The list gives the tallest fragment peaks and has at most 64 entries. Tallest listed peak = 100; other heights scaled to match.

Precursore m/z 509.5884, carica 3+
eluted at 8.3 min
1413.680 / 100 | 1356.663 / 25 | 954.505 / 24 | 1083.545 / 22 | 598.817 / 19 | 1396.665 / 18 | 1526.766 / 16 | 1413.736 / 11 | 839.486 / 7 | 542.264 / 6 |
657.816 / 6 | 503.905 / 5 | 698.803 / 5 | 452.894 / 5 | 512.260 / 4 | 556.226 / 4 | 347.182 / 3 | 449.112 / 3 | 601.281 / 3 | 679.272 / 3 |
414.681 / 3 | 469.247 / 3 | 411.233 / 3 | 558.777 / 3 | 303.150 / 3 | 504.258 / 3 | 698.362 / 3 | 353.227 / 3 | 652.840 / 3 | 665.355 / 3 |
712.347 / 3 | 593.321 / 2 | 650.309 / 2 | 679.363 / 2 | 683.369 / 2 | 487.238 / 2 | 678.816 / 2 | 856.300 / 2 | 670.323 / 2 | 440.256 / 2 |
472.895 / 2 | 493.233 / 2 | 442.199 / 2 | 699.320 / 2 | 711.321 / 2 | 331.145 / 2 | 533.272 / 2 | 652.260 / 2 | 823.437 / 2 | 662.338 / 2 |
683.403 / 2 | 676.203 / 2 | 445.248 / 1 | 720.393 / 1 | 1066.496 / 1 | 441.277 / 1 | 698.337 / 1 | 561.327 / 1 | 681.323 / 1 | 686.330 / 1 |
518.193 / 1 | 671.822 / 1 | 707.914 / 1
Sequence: LGC(cam)IEDRENHKR
Conf.: 99%
Molecular formula: C61H103N23O21S
Calculated mass: 1525.7420 Da
Bond coverage: 7 of 11
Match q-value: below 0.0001
Precursor neutral mass: 1525.743 Da
Order taken from the database: D6-R7, N9-R12
Ion assignments:
| m/z | ion |
|---|---|
| 683.369 | y5 |
| 954.505 | y7 |
| 1083.545 | y8 |
| 542.264 | y8^2+ |
| 598.817 | y9^2+ |
| 1356.663 | y10 |
| 678.816 | y10^2+ |
| 452.894 | y10^3+ |
| 1413.680 | y11 |
| 331.145 | b3 |
| 487.238 | b8^2+ |
| 665.355 | y5-H2O |
| 411.233 | y6-H2O^2+ |
| 469.247 | y7-NH3^2+ |
| 1066.496 | y8-NH3 |
| 533.272 | y8-H2O^2+ |
| 670.323 | y10-NH3^2+ |
| 1396.665 | y11-NH3 |
| 698.337 | y11-H2O^2+ |
| 303.150 | a3 |
| 503.905 | prec-NH3^3+ |
| 1526.766 | prec |

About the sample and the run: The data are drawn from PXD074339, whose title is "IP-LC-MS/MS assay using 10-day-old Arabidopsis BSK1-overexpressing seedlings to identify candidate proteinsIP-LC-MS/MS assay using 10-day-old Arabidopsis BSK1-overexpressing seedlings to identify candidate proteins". Organism of origin: Arabidopsis thaliana. Experimental condition: material: seedlings; time: 10 days; extract: anti-GFP immunoprecipitation. The proteins had been digested by trypsin. Setup: timsTOF Pro, CID.